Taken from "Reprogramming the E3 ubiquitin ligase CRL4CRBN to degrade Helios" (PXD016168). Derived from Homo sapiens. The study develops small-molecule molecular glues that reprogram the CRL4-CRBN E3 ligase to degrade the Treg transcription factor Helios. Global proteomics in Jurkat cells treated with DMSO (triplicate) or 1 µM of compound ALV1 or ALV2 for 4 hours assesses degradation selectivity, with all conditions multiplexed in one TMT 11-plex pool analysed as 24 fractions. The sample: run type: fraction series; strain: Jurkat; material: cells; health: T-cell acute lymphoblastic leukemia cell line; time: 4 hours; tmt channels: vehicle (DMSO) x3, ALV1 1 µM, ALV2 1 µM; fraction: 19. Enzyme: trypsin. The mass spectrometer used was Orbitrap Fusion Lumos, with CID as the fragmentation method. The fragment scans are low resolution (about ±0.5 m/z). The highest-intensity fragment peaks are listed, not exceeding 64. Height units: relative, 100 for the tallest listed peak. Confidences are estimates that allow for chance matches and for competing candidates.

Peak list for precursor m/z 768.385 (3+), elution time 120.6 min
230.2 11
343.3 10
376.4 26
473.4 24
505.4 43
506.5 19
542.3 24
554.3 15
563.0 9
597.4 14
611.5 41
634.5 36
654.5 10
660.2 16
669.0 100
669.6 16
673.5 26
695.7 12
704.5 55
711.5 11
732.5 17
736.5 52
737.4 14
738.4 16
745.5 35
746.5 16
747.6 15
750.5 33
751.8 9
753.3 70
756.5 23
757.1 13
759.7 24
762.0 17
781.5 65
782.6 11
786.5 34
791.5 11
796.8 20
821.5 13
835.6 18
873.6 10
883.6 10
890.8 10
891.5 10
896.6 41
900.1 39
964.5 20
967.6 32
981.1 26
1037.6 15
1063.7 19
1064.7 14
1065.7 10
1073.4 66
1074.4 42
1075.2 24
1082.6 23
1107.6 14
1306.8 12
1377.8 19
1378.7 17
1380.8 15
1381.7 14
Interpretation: (+229.16)-LAQMISD(-18.01)HNDADFEEK(+229.16)
How sure: 0.75
Could also be: (+229.16)-LAQMIS(-18.01)DHNDADFEEK(+229.16) (prob. 0.10)
Protein's organism: Homo sapiens
Labelled peaks under the best match:
230.2 11 none
343.3 10 b1
376.4 26 y1
473.4 24 none
505.4 43 y2
506.5 19 y2 isotope
542.3 24 none
554.3 15 b8^2
563.0 9 none
597.4 14 none
611.5 41 b9^2
634.5 36 y3
654.5 10 y15^3
660.2 16 none
669.0 100 b10^2
669.6 16 none
673.5 26 b4
695.7 12 none
704.5 55 b11^2
711.5 11 none
732.5 17 none
736.5 52 none
737.4 14 none
738.4 16 none
745.5 35 none
746.5 16 none
747.6 15 none
750.5 33 y11-H2O^2
751.8 9 none
753.3 70 none
756.5 23 none
757.1 13 none
759.7 24 y11^2
762.0 17 b12^2
781.5 65 y4
782.6 11 y4 isotope
786.5 34 b5
791.5 11 none
796.8 20 none
821.5 13 none
835.6 18 b13^2
873.6 10 b6
883.6 10 none
890.8 10 none
891.5 10 none
896.6 41 y5
900.1 39 b14^2
964.5 20 b15^2
967.6 32 y6
981.1 26 y15^2
1037.6 15 none
1063.7 19 none
1064.7 14 none
1065.7 10 none
1073.4 66 none
1074.4 42 none
1075.2 24 none
1082.6 23 y7
1107.6 14 b8
1306.8 12 none
1377.8 19 none
1378.7 17 none
1380.8 15 none
1381.7 14 none